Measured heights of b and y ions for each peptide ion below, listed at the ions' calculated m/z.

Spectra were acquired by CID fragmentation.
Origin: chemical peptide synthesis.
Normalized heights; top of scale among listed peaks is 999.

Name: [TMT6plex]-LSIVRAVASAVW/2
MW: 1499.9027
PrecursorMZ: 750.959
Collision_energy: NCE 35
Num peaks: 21
304.17 20 y2
343.25 40 b1
430.29 30 b2
435.29 10 b6^2
484.83 30 b7^2
520.34 40 b8^2
543.37 40 b3
563.86 170 b9^2
599.38 809 b10^2
642.44 30 b4
648.91 999 b11^2
798.54 20 b5
859.48 20 y8
958.55 40 y9
968.65 40 b7
1039.68 40 b8
1071.63 30 y10
1126.71 30 b9
1158.66 120 y11
1197.75 130 b10
1296.82 80 b11

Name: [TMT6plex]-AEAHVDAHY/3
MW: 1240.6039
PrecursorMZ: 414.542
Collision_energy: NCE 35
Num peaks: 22
182.08 320 y1
301.21 70 b1
302.64 180 y5^2
319.14 100 y2
319.68 999 b4^2
369.21 210 b5^2
371.17 310 y6^2
390.18 290 y3
406.69 889 y7^2
426.72 829 b6^2
430.25 849 b2
462.24 519 b7^2
471.21 60 y8^2
501.29 519 b3
505.20 290 y4
530.77 589 b8^2
604.27 569 y5
638.35 100 b4
737.41 30 b5
741.33 10 y6
852.44 50 b6
923.48 150 b7

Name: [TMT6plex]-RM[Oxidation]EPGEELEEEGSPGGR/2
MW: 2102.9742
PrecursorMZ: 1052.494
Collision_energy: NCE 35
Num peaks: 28
386.27 220 b1
473.25 40 y5
530.27 450 y6
533.31 50 b2
659.31 290 y7
662.35 310 b3
723.34 20 b10^2
788.35 350 y8
816.42 20 b5
859.86 10 y16^2
917.40 70 y9
936.93 10 b15^2
945.47 140 b6
965.44 90 b16^2
1030.48 220 y10
1074.51 70 b7
1159.52 230 y11
1187.59 30 b8
1288.57 30 y12
1316.64 190 b9
1345.59 10 y13
1442.64 999 y14
1445.68 180 b10
1571.68 60 y15
1574.72 230 b11
1631.74 30 b12
1718.77 120 b13
1929.87 40 b16

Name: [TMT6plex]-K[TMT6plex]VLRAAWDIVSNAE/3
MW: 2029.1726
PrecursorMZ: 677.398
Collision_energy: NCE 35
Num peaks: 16
219.10 30 y2
333.14 20 y3
420.17 40 y4
478.34 10 b4^2
519.24 20 y5
549.38 30 b6^2
616.31 10 y11^2
632.33 30 y6
642.42 50 b7^2
699.93 370 b8^2
756.48 450 b9^2
806.01 999 b10^2
849.53 250 b11^2
906.55 410 b12^2
933.43 30 y8
942.07 240 b13^2

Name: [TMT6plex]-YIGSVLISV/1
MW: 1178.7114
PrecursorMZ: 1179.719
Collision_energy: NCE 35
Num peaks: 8
393.23 50 b1
506.32 80 b2
563.34 50 b3
650.37 160 b4
749.44 380 b5
862.52 839 b6
975.61 999 b7
1062.64 340 b8

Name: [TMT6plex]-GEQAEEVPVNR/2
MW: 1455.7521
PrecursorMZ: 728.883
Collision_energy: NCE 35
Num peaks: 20
287.19 40 b1
289.16 20 y2
388.23 60 y3
416.23 170 b2
485.28 470 y4
544.29 170 b3
584.35 629 y5
585.79 80 y10^2
615.33 150 b4
713.39 240 y6
744.37 240 b5
842.44 100 y7
873.42 999 b6
913.47 170 y8
972.48 909 b7
1041.53 180 y9
1069.54 20 b8
1168.60 70 b9
1170.57 30 y10
1282.65 150 b10

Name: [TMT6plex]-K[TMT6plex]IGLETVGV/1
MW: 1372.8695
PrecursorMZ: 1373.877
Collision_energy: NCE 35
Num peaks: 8
587.43 410 b1
700.51 240 b2
757.53 150 b3
870.62 280 b4
999.66 749 b5
1100.71 639 b6
1199.78 999 b7
1256.80 340 b8

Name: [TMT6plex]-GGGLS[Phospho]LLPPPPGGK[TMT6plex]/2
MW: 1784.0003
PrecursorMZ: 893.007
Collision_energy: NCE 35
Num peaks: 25
376.28 130 y1
401.23 10 b3
433.30 20 y2
439.77 10 y7^2
490.32 20 y3
496.31 10 y8^2
514.32 50 b4
587.37 30 y4
681.32 20 b5
684.42 130 y5
692.89 10 y11^2
749.92 10 y13^2
781.48 250 y6
794.40 50 b6
878.53 999 y7
907.49 380 b7
991.61 60 y8
1004.54 30 b8
1101.59 20 b9
1104.70 30 y9
1271.70 30 y10
1295.70 10 b11
1352.72 20 b12
1409.74 20 b13
1441.80 10 y12

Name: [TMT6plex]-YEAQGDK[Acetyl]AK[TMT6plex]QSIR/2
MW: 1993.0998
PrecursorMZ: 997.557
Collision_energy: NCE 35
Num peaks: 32
375.24 30 y3
393.23 100 b1
503.29 40 y4
522.28 220 b2
551.35 150 y7^2
593.31 120 b3
608.86 10 y8^2
637.37 20 y9^2
701.40 30 y10^2
721.37 150 b4
736.92 230 y11^2
746.41 40 b9^2
778.39 60 b5
801.44 70 y12^2
810.44 70 b10^2
853.96 70 b11^2
860.55 80 y5
893.42 949 b6
910.50 180 b12^2
931.59 120 y6
1063.53 70 b7
1101.69 999 y7
1134.56 60 b8
1216.72 50 y8
1273.74 220 y9
1401.80 70 y10
1472.84 160 y11
1491.82 40 b9
1601.88 80 y12
1619.88 50 b10
1706.91 10 b11
1820.00 80 b12

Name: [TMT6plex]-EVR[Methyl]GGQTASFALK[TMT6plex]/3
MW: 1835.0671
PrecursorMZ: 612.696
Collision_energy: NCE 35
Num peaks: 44
188.64 10 y1^2
245.18 40 y2^2
280.70 30 y3^2
314.70 90 b3^2
343.21 70 b4^2
354.24 40 y4^2
359.21 150 b1
371.72 40 b5^2
376.28 589 y1
397.75 30 y5^2
433.27 40 y6^2
435.75 40 b6^2
458.28 190 b2
483.79 50 y7^2
486.28 320 b7^2
489.36 789 y2
521.80 390 b8^2
547.82 170 y8^2
560.40 769 y3
565.31 739 b9^2
576.33 130 y9^2
604.85 90 y10^2
628.40 40 b3
638.85 559 b10^2
674.36 999 b11^2
685.42 110 b4
689.90 90 y11^2
707.47 350 y4
730.91 370 b12^2
739.44 809 y12^2
742.44 10 b5
794.50 569 y5
865.53 140 y6
870.50 30 b6
966.58 30 y7
971.55 20 b7
1042.58 80 b8
1094.64 20 y8
1129.62 40 b9
1151.66 10 y9
1208.68 20 y10
1276.68 40 b10
1347.72 20 b11
1460.81 20 b12

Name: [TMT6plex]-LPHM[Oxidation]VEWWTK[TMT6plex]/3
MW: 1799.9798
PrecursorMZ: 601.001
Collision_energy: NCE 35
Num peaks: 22
289.19 50 b3^2
343.25 30 b1
362.70 170 b4^2
376.28 170 y1
412.24 130 b5^2
425.24 10 y4^2
440.31 10 b2
477.32 999 y2
539.30 10 y6^2
569.80 320 b7^2
577.37 50 b3
662.84 130 b8^2
663.40 410 y3
681.35 10 y8^2
713.36 100 b9^2
724.40 10 b4
729.87 20 y9^2
823.47 40 b5
849.48 190 y4
952.51 40 b6
978.52 70 y5
1077.59 20 y6

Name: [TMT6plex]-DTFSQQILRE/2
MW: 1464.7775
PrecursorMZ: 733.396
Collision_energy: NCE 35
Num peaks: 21
304.16 40 y2
329.70 20 y5^2
345.20 280 b1
417.25 110 y3
437.24 10 y7^2
446.24 170 b2
510.78 10 y8^2
530.33 100 y4
561.30 50 y9^2
593.31 240 b3
658.39 260 y5
659.87 999 b9^2
680.35 210 b4
786.45 50 y6
808.40 170 b5
873.48 190 y7
936.46 500 b6
1020.55 240 y8
1049.55 380 b7
1121.59 440 y9
1162.63 150 b8